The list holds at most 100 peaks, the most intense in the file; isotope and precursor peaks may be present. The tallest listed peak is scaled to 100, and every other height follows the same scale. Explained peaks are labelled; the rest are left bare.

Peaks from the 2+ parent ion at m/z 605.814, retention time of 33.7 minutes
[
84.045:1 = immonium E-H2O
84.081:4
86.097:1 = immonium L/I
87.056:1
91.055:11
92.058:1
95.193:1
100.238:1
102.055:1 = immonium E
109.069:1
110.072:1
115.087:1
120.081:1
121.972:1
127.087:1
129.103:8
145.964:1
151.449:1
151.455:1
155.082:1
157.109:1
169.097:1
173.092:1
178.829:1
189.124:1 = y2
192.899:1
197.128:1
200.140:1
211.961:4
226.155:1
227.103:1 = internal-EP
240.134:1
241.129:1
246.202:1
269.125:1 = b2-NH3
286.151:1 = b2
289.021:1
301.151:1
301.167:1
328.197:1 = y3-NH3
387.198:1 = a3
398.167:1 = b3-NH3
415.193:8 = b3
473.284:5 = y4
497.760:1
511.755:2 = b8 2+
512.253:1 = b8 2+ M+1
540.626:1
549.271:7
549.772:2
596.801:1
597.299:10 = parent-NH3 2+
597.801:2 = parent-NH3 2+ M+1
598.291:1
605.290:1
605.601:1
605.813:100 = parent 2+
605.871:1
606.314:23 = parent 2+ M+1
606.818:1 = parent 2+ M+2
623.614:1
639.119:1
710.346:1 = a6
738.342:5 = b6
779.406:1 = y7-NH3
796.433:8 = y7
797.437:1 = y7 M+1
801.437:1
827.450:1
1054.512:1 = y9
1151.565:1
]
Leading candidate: REEPPEQRGL
Estimated confidence: 99%
Other contenders: none
Formula: C50H83N17O18; Calculated monoisotopic mass: 1209.6102 Da; Backbone bonds with an ion: 5 of 9; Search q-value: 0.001; Source protein: PITH domain-containing protein 1 (PITHD1, Q9GZP4); Species: Homo sapiens; Precursor neutral mass: 1209.613 Da

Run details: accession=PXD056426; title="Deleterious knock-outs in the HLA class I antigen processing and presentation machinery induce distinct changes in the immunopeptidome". In terms of species, the sample is from Homo sapiens. The sample: strain: HAP1; material: cultured cells; extract: HLA class I immunopeptides (W6/32 immunoprecipitation). Digestion: none; peptides measured without protease treatment. Spectra were recorded on Q Exactive HF using HCD fragmentation.